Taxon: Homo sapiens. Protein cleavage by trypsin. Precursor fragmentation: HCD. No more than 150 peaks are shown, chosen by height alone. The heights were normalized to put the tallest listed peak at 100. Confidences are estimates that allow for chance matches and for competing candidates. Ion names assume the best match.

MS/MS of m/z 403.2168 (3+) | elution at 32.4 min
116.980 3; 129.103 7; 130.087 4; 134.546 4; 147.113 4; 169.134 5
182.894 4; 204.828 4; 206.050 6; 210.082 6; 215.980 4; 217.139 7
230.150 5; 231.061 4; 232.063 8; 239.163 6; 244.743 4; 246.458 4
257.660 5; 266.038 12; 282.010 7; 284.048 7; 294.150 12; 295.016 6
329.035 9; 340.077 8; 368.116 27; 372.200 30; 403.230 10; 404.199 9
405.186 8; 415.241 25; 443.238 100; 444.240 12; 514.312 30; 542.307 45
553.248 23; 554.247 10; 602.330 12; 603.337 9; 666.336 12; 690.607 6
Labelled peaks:
y1-H2O	129.103
y1-NH3	130.087
y1	147.113
y2-CH4SO	230.150
y2	294.150
b3	372.200
y3-H2O	404.199
y3-NH3	405.186
a4	415.241
b4	443.238
b4 13C	444.240
a5	514.312
b5	542.307
y4	553.248
y4 13C	554.247
y5	666.336
Suggested sequence: RSQAVLMQM[Oxidation]K (0.95)
Formula: C49H90N16O15S2; Theoretical neutral mass: 1206.6213 Da; Share of listed intensity explained: 64%; From protein: Leucine-rich repeat-containing protein 15 (LRRC15, Q8TF66); Position in protein: 567-576; Species: Homo sapiens